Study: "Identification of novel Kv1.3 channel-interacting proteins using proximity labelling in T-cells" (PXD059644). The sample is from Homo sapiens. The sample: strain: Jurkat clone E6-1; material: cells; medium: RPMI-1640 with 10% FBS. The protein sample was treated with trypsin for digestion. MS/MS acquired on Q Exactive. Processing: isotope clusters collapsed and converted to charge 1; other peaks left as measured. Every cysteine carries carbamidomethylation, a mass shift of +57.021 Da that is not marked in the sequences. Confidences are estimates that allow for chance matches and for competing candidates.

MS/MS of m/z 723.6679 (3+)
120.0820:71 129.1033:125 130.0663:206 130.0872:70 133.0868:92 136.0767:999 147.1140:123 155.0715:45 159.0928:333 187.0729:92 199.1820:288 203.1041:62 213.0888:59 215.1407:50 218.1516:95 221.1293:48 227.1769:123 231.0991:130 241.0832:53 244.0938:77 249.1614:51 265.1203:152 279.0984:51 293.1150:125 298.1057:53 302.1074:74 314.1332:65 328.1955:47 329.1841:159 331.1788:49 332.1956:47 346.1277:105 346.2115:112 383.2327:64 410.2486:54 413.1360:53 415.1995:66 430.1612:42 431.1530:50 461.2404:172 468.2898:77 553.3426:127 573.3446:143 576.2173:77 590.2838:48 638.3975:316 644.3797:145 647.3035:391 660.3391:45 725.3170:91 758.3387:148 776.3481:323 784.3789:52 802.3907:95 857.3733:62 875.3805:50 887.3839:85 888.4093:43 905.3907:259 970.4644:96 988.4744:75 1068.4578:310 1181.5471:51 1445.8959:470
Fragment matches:
147.1140 → y1 +K
218.1516 → y2 +A
346.2115 → y3 +Q
461.2404 → y4 +D
590.2838 → y5 +E
647.3035 → y6 +G
776.3481 → y7 +E
905.3907 → y8 +E
1068.4578 → y9 +Y
1181.5471 → y10 +L
227.1769 → b2 +LL
802.3907 → b7
988.4744 → b8 +W
129.1033 → y1-H2O
130.0872 → y1-NH3
329.1841 → y3-NH3
758.3387 → y7-H2O
887.3839 → y8-H2O
784.3789 → b7-H2O
970.4644 → b8-H2O
199.1820 → a2
187.0729 → int(EG)
203.1041 → int(TE-CO)
213.0888 → int(TE-H2O)
215.1407 → int(LT)
231.0991 → int(TE)
244.0938 → int(DQ)
265.1203 → int(YE-CO)
293.1150 → int(YE)
346.1277 → int(TED)
415.1995 → int(DWL)
430.1612 → int(GEDQ)
136.0767 → imm Y
159.0928 → imm W
First choice: LLTETEDWLYEEGEDQAK (confidence 99%)
Modified residues: none; Elemental formula: C95H141N21O37; Calculated mass: 2167.9797 Da; Precursor error: +1.0 ppm; Explained intensity: 66%; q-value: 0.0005; Source protein: Heat shock protein 105 kDa (HSPH1, Q92598); Protein positions: 668-685; Species: Homo sapiens; Neutral mass: 2167.982 Da